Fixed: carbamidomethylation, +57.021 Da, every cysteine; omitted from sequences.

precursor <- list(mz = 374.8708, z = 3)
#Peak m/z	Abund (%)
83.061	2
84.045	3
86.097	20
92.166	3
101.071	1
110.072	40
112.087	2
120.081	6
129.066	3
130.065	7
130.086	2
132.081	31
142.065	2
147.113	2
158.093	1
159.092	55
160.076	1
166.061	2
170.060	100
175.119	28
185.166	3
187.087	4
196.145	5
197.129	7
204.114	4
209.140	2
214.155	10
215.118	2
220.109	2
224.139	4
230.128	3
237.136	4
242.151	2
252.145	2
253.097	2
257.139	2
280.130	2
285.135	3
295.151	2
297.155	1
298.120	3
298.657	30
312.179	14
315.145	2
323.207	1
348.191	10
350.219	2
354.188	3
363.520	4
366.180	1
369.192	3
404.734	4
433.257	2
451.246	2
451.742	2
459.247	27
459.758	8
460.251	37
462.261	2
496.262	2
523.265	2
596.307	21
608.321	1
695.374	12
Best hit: WQIVHFHR
Probability correct: 99%
Alternative assignments: -
PTMs: none | Molecular formula: C54H75N17O10 | Theoretical neutral mass: 1121.5883 Da | Matched intensity: 61% | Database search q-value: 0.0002 | Protein match: Calcium/calmodulin-dependent protein kinase type II subunit alpha (Camk2a, P11798) | Protein's organism: Mus musculus | Stretches of unproven order: W1-Q2
Identified fragments:
imm(W): 159.092
imm(H): 110.072
y(7)-17^2: 460.251
y(4)^2: 298.657
y(1): 175.119
y(3): 459.247
y(4): 596.307
imm(L/I): 86.097
y(2): 312.179
y(5): 695.374
y(5)^2: 348.191
internal-QI-28: 214.155
imm(F): 120.081
internal-VH: 237.136
y(6)^2: 404.734
b(2)-17: 298.120
imm(Q-17): 84.045
internal-HF: 285.135
y(3)^2: 230.128
parent-17^3: 369.192
y(2)-17: 295.151
internal-QI: 242.151
internal-VH-28: 209.140
internal-HF-28: 257.139
imm(R-17): 112.087
internal-IVH: 350.219
b(2): 315.145
y(1)-17: 158.093
imm(Q): 101.071

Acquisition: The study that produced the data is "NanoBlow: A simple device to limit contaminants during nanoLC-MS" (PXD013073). The sample under study is from Mus musculus. Digestion was done with trypsin. Fragment spectra were generated by HCD and measured on Q Exactive.